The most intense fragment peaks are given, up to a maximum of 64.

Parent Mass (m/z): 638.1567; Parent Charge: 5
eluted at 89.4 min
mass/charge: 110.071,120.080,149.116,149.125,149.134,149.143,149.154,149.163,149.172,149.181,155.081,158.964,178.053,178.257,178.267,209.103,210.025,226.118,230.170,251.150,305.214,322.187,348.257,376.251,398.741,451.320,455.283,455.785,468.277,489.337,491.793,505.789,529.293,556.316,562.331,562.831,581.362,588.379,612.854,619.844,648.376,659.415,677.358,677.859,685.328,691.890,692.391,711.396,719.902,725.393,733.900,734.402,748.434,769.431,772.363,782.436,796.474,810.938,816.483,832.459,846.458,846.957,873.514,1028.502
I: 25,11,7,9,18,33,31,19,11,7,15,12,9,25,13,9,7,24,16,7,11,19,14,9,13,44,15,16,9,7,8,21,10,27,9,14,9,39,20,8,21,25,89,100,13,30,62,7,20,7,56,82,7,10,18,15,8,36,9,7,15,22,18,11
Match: (+304.21)-ALANAAGHLDDLPGALSALSDLHAHK(+304.21) (confidence 99%)
Modified residues: a TMTpro tag on the N-terminus and a TMTpro tag on K26
Formula: C128[13C]14H230N36[15N]4O42
Precursor error: +0.9 ppm
Backbone bonds with an ion: 20 of 25
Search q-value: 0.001
Observed mass: 3185.747 Da
Residues the ladder does not order: A3-A6, P13-G14, S20-D21
Fragment annotation: 110.071 [Imm-H] | 155.081 [internal PG] | 209.103 [internal HA] | 226.118 [internal PGA] | 251.150 [internal HL] | 305.214 [whole tag] | 322.187 [internal LHA] | 348.257 [a1] | 376.251 [b1] | 398.741 [y4²⁺] | 451.320 [y1] | 455.283 [y5²⁺] | 455.785 [y5²⁺ 13C] | 489.337 [b2] | 505.789 [b8²⁺] | 556.316 [y7²⁺] | 562.331 [b9²⁺] | 588.379 [y2] | 612.854 [y8²⁺] | 619.844 [b10²⁺] | 648.376 [y9²⁺] | 659.415 [y3] | 677.358 [b11²⁺] | 677.859 [b11²⁺ 13C] | 691.890 [y10²⁺] | 725.393 [b12-NH3²⁺] | 733.900 [b12²⁺] | 734.402 [b12²⁺ 13C] | 748.434 [y11²⁺] | 796.474 [y4] | 810.938 [b14²⁺] | 816.483 [b6] | 846.458 [b15²⁺] | 846.957 [b15²⁺ 13C] | 873.514 [b7]

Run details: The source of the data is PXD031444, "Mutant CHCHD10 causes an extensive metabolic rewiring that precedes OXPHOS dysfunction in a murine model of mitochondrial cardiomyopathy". The sample material stems from Mus musculus. Sample details: material: heart. enzyme=trypsin. The peptide ions were fragmented by HCD; the mass spectrometer was Orbitrap Fusion Lumos.